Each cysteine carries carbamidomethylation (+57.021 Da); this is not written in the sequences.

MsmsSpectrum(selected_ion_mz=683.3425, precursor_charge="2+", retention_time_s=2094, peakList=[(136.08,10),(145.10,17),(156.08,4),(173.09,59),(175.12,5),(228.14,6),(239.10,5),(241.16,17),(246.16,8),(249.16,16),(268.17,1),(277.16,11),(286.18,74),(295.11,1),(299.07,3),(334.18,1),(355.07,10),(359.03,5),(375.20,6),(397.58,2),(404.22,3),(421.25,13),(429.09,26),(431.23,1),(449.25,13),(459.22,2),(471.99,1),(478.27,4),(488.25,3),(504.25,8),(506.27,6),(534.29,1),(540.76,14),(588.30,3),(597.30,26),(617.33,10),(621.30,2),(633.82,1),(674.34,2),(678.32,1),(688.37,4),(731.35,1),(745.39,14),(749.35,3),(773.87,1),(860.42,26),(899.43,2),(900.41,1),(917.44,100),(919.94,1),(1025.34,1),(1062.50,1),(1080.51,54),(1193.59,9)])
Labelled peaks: y1 = 175.12 | y2 = 246.16 | y3 = 375.20 | y4 = 504.25 | y5 = 617.33 | y6 = 688.37 | y7 = 745.39 | y8 = 860.42 | y9 = 917.44 | y9++ = 459.22 | y10 = 1080.51 | y10++ = 540.76 | y11 = 1193.59 | y11++ = 597.30 | b2 = 173.09 | b3 = 286.18 | b4 = 449.25 | b5 = 506.27 | b6 = 621.30 | b7 = 678.32 | b8 = 749.35 | y9-H2O = 899.43 | y10-H2O = 1062.50 | y11-H2O++ = 588.30 | b3-H2O = 268.17 | b4-H2O = 431.23 | b5-H2O = 488.25 | b8-H2O = 731.35 | a2 = 145.10 | a4 = 421.25 | a5 = 478.27 | precursor-H2O++ = 674.34 | LY-CO internal = 249.16 | LY internal = 277.16 | LYG internal = 334.18 | immonium Y = 136.08
Rank 1: TALYGDGALEEAR (0.99)
Elemental formula: C58H92N16O22; Calculated monoisotopic mass: 1364.6572 Da; Mass error: +9.7 ppm; Bond coverage: 11 of 12; Protein: Bcl-2-like protein 2 (BCL2L2, Q92843); Residues the ladder does not order: T1-A2

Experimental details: Sample: Homo sapiens. The fragmentation method was HCD.